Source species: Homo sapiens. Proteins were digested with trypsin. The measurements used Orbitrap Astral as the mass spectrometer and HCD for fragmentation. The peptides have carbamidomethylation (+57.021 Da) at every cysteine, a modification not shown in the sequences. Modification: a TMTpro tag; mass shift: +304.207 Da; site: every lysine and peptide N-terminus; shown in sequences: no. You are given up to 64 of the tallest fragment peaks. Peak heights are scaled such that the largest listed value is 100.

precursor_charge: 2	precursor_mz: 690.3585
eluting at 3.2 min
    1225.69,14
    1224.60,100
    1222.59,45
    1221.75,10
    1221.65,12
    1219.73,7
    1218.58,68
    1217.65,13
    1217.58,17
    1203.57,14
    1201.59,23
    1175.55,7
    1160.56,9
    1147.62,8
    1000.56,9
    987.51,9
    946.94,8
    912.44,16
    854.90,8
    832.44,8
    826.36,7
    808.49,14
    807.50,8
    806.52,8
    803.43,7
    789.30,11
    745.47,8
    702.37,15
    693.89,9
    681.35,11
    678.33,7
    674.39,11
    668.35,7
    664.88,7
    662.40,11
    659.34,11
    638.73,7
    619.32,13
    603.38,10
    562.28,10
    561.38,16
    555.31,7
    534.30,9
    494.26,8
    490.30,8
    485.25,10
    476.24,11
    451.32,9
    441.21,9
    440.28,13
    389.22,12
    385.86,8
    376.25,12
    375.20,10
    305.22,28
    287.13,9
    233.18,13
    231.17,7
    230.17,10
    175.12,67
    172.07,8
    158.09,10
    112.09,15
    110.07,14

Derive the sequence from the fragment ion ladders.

At charge 2+, a precursor m/z of 690.3585 gives a neutral mass of 1378.702 Da.

y ions, from the C-terminus, starting at water plus a proton (19.018):
y1 175.12: +156.10 = R
y3 375.20: +200.08 = a gap, perhaps A + E
y4 476.24: +101.04 = T
y? 912.44: +436.20 = an unread stretch
From the end of the y ladder to the whole peptide (MH+): 467.27 = Y with the terminal +304.21

b series read N-terminus first; origin at a proton (1.007):
b2 555.31: +554.30 = a gap, perhaps S + Y, after taking off the terminal +304.21
b3 702.37: +147.06 = F
b4 803.43: +101.06 = T

b 555.31 plus y 912.44 differs from the neutral mass plus two protons by 87.03 = S
b 803.43 plus y 476.24 differs from the neutral mass plus two protons by 101.05 = T

From these steps alone: YSFTTT{200.08}R.

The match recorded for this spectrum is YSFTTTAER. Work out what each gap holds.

AE accounts for the 200.08 gap (calc. 200.080).
Calculated mass 1378.705 Da; observed 1378.702 Da.

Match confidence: very strong
Peak identities:
112.09: Imm-R-17
158.09: y1-17
175.12: y1
287.13: y2-17
375.20: y3
440.28: a1
476.24: y4
555.31: b2
674.39: a3
681.35: prec-18(2+)
702.37: b3
803.43: b4
912.44: y8
987.51: b6-18